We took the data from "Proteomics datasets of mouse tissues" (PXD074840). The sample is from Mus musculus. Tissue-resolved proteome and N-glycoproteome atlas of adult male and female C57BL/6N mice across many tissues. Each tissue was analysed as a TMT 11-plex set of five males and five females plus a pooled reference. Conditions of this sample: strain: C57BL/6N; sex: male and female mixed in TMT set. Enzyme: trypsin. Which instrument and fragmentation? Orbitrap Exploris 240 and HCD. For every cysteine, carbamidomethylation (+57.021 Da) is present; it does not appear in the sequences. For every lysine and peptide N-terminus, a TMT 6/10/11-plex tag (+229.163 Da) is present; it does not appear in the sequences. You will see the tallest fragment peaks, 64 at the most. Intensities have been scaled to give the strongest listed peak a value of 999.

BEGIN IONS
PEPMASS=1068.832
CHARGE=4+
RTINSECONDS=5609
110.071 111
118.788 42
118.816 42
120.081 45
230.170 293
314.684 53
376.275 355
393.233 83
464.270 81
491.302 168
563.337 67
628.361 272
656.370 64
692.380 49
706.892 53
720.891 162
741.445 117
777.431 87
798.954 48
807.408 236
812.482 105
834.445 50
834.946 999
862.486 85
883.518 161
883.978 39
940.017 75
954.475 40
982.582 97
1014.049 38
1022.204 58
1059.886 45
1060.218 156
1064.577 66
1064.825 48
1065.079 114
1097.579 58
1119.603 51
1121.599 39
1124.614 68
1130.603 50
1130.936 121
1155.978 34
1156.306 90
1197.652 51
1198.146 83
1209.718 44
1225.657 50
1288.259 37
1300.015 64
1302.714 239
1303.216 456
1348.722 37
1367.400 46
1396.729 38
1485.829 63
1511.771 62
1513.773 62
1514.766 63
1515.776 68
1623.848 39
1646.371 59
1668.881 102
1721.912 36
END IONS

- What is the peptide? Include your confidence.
  YAVEDFKEIDPIFGTMKDFENLVAAIHDK
How sure: confident

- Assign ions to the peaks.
  * 376.275 = y1
* 491.302 = y2
* 628.361 = y3
* 314.684 = y3 2+
* 741.445 = y4
* 812.482 = y5
* 883.518 = y6
* 982.582 = y7
* 1209.718 = y9
* 1485.829 = y11
* 1197.652 = y17 2+
* 1302.714 = y19 2+
* 1155.978 = y24 3+
* 393.233 = b1
* 464.270 = b2
* 563.337 = b3
* 692.380 = b4
* 807.408 = b5
* 954.475 = b6
* 656.370 = b7 2+
* 720.891 = b8 2+
* 777.431 = b9 2+
* 1668.881 = b10
* 834.946 = b10 2+
* 940.017 = b12 2+
* 1059.886 = b21 3+
* 1097.579 = b22 3+
* 1130.603 = b23 3+
* 1721.912 = b24-H2O 2+
* 1064.577 = prec-NH3 4+
* 110.071 = imm(H)
* 120.081 = imm(F)
* 230.170 = whole tag
* 1060.218 = b21 3+ iso1
* 1064.825 = prec-NH3 4+ iso1
* 1065.079 = prec-NH3 4+ iso2
* 1130.936 = b23 3+ iso1
* 1156.306 = y24 3+ iso1
* 1198.146 = y17 2+ iso1
* 1303.216 = y19 2+ iso1